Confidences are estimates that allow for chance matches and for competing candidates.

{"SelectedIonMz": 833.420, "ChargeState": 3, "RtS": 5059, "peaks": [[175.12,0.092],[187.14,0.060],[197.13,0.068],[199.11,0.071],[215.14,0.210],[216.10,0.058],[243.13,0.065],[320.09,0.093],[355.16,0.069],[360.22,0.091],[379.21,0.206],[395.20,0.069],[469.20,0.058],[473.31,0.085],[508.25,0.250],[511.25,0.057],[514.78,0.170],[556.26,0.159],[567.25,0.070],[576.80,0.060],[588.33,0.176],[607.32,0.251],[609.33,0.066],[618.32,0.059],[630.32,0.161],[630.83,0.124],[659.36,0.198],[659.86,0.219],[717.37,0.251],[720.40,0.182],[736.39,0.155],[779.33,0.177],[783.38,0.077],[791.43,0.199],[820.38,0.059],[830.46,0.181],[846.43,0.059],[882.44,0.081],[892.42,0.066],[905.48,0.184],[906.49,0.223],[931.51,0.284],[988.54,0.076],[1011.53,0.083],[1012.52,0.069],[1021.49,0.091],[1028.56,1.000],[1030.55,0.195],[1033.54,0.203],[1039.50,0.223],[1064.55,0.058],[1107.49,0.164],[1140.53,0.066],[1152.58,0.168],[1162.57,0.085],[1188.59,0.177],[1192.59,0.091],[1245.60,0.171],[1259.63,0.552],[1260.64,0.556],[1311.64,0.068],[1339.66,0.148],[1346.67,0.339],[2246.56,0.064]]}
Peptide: LEKEHVSDTLTGC[Carbamidomethyl]PTLEDLNVK
P(correct): 99%
PTMs: carbamidomethylation on C13; Elemental formula: C106H176N28O39S; Calculated mass: 2497.2370 Da; Backbone bonds with an ion: 13 of 21; Protein: NADH dehydrogenase [ubiquinone] 1 alpha subcomplex subunit 9, mitochondrial (MEDL_16880, A0A8S3R5Y8); Location: 331-352; Order not shown by the fragments: L1-E2, K3-V6, S7-T9, N20-K22
Ion assignments:
360.22: y3
473.31: y4
588.33: y5
717.37: y6
830.46: y7
931.51: y8
1028.56: y9
514.78: y9++
1188.59: y10
1245.60: y11
1346.67: y12
243.13: b2
736.39: b6
1039.50: b9
1152.58: b10
576.80: b10++
1011.53: y9-NH3
1021.49: b9-H2O
511.25: b9-H2O++
618.32: b11-H2O++
882.44: b16-H2O++
215.14: a2
199.11: internal PT
395.20: internal KEH
556.26: internal PTLED
Likely co-fragmented peptide: GDM[Oxidation]SPEQNALVEGFR [z=2] - y1 175.12, b3 320.09, y3 379.21, y4 508.25, y5 607.32, y6 720.40, y7 791.43, y8 905.48, y9 1033.54, y10 1162.57, y11 1259.63

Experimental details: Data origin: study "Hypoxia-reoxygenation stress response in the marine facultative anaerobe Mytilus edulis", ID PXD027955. organism=Mytilus edulis. The study tests how isolated mitochondria of the blue mussel respond to acute hypoxia-reoxygenation stress (10 min anoxia then 15 min reoxygenation) compared with normoxic controls. Enriched mitochondrial phosphoproteins were analysed by label-free LC-MS/MS in five biological replicates per condition. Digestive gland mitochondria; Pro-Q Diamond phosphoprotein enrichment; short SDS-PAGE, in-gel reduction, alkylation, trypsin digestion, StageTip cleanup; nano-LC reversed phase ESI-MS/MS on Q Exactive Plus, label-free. Sample details: material: digestive gland mitochondria; extract: phosphoprotein enrichment; treatment: hypoxia-reoxygenation (10 min anoxia, 15 min reoxygenation). The peptides come from proteins digested with trypsin.